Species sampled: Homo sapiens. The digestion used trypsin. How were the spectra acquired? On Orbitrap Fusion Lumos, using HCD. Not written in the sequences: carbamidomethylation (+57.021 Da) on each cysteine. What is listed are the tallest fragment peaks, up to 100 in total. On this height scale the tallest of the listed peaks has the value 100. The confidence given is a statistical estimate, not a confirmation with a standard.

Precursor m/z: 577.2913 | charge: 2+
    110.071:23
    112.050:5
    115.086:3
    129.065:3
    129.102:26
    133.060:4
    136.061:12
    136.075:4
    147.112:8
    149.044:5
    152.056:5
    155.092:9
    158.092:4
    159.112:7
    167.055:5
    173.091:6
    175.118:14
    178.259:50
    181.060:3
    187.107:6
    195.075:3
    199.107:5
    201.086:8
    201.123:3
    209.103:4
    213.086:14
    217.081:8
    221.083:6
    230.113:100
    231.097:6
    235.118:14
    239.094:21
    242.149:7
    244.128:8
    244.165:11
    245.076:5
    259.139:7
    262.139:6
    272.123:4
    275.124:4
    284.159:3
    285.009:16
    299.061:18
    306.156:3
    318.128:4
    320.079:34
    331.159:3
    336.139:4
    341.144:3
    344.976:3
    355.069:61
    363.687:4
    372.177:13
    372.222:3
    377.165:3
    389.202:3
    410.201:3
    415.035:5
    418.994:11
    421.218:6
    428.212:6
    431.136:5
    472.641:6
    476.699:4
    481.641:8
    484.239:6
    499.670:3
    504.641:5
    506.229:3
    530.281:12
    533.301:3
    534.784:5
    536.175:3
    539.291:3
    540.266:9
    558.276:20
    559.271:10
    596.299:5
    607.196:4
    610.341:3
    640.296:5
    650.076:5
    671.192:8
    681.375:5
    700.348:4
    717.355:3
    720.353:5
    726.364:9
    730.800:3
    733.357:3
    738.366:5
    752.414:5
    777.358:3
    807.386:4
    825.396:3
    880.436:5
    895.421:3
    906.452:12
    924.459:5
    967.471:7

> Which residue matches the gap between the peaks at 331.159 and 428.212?
Observed 97.053, residue mass 97.053, matched to proline (P).

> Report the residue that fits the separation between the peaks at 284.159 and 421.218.
The two peaks differ by 137.059; this matches histidine (H), residue mass 137.059.

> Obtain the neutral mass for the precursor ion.
Multiplying (m/z − 1.00728) by 2 gives a neutral mass of 1152.568 Da.

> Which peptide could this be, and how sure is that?
VSPHHPAPTPN
Estimated confidence: 99%
Lower-ranked matches: nothing close

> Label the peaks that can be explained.
133.060 = y1 +N | 230.113 = y2 +P | 331.159 = y3 +T | 428.212 = y4 +P | 596.299 = y6 +PA | 733.357 = y7 +H | 967.471 = y9 +PH | 484.239 = y9²⁺ | 187.107 = b2 +VS | 284.159 = b3 +P | 421.218 = b4 +H | 558.276 = b5 +H | 726.364 = b7 +PA | 363.687 = b7²⁺ | 924.459 = b9 +PT | 213.086 = y2-NH3 | 410.201 = y4-H2O | 540.266 = b5-H2O | 906.452 = b9-H2O | 159.112 = a2 | 530.281 = a5 | 306.156 = internal HPA | 372.177 = internal PHH | 110.071 = immonium H